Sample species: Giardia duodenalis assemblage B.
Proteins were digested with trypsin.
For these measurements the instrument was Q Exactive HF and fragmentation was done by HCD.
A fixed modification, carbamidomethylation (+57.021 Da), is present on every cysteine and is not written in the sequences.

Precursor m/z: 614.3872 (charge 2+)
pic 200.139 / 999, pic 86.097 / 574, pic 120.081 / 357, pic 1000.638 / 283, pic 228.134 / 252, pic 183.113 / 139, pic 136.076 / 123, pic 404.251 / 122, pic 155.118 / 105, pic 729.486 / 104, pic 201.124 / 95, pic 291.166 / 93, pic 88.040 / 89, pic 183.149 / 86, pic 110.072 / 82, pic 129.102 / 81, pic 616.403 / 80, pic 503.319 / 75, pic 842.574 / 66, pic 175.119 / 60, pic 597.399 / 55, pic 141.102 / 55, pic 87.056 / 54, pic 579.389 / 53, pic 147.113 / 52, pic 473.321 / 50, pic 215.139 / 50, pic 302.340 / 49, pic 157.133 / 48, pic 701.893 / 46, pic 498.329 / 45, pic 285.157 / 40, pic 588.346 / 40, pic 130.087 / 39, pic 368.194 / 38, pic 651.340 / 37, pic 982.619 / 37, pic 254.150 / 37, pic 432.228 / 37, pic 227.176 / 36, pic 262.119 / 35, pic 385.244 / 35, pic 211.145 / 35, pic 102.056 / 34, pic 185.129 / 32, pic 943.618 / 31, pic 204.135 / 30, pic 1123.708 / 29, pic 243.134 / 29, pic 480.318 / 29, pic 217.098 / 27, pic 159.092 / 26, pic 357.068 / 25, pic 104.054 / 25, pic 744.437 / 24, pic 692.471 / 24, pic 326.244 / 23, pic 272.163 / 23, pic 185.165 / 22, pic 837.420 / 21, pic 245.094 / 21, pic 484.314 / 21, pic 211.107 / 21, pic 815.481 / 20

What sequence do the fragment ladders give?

Precursor m/z 614.3872 at 2+ works out to 1226.760 Da neutral mass.

Here is the y series, read from the C-terminus and starting from water plus a proton (19.018):
y1 147.113: +128.095 = K
y2 204.135: +57.022 = G
y3 291.166: +87.031 = S
y4 404.251: +113.085 = L/I
y5 503.319: +99.068 = V
y6 616.403: +113.084 = L/I
y7 729.486: +113.083 = L/I
y8 842.574: +113.088 = L/I
y9 943.618: +101.044 = T
y10 1000.638: +57.020 = G
How far from the last y ion to MH+? 227.13 = a gap that fits A + R, or L/I + N, or Q + V (order open)

Start at 1.007 (a proton) and follow the b series from the N-terminus:
b2 228.134: +227.127 = a gap that fits A + R, or L/I + N, or Q + V (order open)
b3 285.157: +57.023 = G

Partial sequence: [227.127 Da]GTLLLVLSGK. I and L are not distinguished.

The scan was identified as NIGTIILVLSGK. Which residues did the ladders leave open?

227.127 Da is NI, whose residues add up to 227.127.
Its calculated mass is 1226.760 Da, and the precursor gives 1226.760.

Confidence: firm, 99%
Fragment matches: 86.097 -> Imm-L/I, 87.056 -> a1, 129.102 -> y1-18, 130.087 -> y1-17, 147.113 -> y1, 183.113 -> int. LS-18, 200.139 -> a2, 201.124 -> int. LS, 204.135 -> y2, 211.107 -> b2-17, 215.139 -> int. TI, 227.176 -> int. II, 228.134 -> b2, 285.157 -> b3, 291.166 -> y3, 326.244 -> int. ILV, 368.194 -> b4-18, 385.244 -> int. IGTI, 404.251 -> y4, 503.319 -> y5, 616.403 -> y6, 729.486 -> y7, 842.574 -> y8, 943.618 -> y9, 1000.638 -> y10